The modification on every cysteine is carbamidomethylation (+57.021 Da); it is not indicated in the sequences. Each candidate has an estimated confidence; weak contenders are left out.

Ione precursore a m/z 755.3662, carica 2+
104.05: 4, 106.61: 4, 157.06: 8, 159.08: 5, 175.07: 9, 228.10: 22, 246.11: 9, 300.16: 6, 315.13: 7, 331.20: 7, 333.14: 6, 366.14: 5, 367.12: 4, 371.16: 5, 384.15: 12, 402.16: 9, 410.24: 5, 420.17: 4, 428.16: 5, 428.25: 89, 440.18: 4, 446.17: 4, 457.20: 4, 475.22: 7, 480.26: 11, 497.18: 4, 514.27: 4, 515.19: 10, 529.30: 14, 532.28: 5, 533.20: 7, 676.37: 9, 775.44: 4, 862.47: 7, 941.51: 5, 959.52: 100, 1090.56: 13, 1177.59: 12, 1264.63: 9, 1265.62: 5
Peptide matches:
- SSASSMPSVFTPPSK, secure
Modified residues: none; Molecular formula: C65H104N16O23S; Monoisotopic mass: 1508.7181 Da; Explained intensity: 82%; Bonds covered: 11 of 14; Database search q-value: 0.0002; Order not shown by the fragments: P13-K15
Fragment assignments:
959.52	y9
428.25	y4
228.10	b3-H2O
529.30	y5
1090.56	y10
1177.59	y11
480.26	y9^2
246.11	b3
402.16	b5-H2O
175.07	b2
676.37	y6
1264.63	y12
157.06	b2-H2O
315.13	b4-H2O
331.20	y3
862.47	y8
533.20	b6-H2O
333.14	b4
941.51	y9-H2O
410.24	y4-H2O
532.28	PSVFT internal
159.08	SA internal
420.17	b5
104.05	M immonium
775.44	y7

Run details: Sample details: organism: Gallus gallus; fraction: high-pH fraction 7. Digest: trypsin. Run on Q Exactive, fragmented with HCD.